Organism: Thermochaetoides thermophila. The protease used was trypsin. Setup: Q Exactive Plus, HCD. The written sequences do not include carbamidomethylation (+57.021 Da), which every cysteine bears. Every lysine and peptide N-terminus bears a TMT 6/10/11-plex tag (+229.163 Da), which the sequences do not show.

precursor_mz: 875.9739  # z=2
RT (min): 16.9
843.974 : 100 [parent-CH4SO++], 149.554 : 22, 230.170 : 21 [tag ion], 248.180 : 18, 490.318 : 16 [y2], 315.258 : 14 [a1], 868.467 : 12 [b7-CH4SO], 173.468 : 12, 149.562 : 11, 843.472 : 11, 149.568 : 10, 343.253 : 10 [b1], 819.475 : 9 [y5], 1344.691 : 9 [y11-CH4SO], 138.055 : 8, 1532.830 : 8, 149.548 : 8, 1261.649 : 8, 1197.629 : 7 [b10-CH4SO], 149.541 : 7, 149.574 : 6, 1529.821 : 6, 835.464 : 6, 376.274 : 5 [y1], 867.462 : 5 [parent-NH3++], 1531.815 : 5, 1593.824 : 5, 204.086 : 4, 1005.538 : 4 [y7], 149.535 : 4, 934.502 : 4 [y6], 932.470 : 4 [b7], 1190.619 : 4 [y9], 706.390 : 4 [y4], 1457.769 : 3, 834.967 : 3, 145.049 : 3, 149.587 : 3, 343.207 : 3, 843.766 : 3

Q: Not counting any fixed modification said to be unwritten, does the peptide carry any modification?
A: Yes, modified as follows: oxidation on M2.

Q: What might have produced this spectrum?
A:
#1 IM[+15.9949]AGQADLTDNK, high